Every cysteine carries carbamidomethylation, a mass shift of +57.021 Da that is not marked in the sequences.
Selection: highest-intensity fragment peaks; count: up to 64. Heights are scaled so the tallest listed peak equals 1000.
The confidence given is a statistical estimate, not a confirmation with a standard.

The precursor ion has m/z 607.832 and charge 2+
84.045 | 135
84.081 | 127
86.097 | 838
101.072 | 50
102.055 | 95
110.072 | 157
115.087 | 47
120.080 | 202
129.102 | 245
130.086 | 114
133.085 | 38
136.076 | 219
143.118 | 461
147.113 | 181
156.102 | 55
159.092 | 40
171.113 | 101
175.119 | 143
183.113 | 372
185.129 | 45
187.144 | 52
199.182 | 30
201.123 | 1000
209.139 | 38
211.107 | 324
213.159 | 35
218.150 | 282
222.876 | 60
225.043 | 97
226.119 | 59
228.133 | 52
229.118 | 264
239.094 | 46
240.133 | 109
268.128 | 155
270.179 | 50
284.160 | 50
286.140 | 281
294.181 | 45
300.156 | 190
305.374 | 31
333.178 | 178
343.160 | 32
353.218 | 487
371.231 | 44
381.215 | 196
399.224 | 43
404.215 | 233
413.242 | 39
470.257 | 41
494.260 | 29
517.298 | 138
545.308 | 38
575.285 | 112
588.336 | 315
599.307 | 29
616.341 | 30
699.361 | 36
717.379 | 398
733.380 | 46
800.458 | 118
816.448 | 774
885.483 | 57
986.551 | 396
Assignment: EVGIVEAIADAK
Est. probability: 0.99
Alternative assignments: none found
PTMs: none | Monoisotopic mass: 1213.6554 Da | Matched intensity: 72% | Backbone bonds with an ion: 10 of 11 | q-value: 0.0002 | Observed mass: 1213.649 Da
Ions assigned: {"84.05": "imm(E-H2O)", "84.08": "imm(K-NH3)", "86.10": "imm(L/I)", "102.06": "a1", "129.10": "y1-H2O", "130.09": "y1-NH3", "143.12": "GI-CO internal", "147.11": "y1", "171.11": "GI internal", "185.13": "AI internal", "201.12": "a2", "211.11": "b2-H2O", "213.16": "IV internal", "218.15": "y2", "229.12": "b2", "268.13": "b3-H2O", "270.18": "VGI internal", "286.14": "b3", "300.16": "VEA internal", "333.18": "y3", "371.23": "a4", "381.22": "b4-H2O", "399.22": "b4", "404.22": "y4", "413.24": "IVEA internal", "517.30": "y5", "588.34": "y6", "699.36": "y7-H2O", "717.38": "y7", "816.45": "y8", "986.55": "y10"}

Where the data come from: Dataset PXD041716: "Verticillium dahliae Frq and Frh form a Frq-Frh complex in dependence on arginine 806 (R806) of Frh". The analysed material came from Verticillium dahliae JR2. Sample conditions: strain: JR2; material: mycelium; medium: simulated xylem medium; time: 2 days; extract: GFP pull-down eluate. Digestion: trypsin. Mass spectrometer used: Q Exactive HF. Note that fragments of known charge are reported as if singly charged.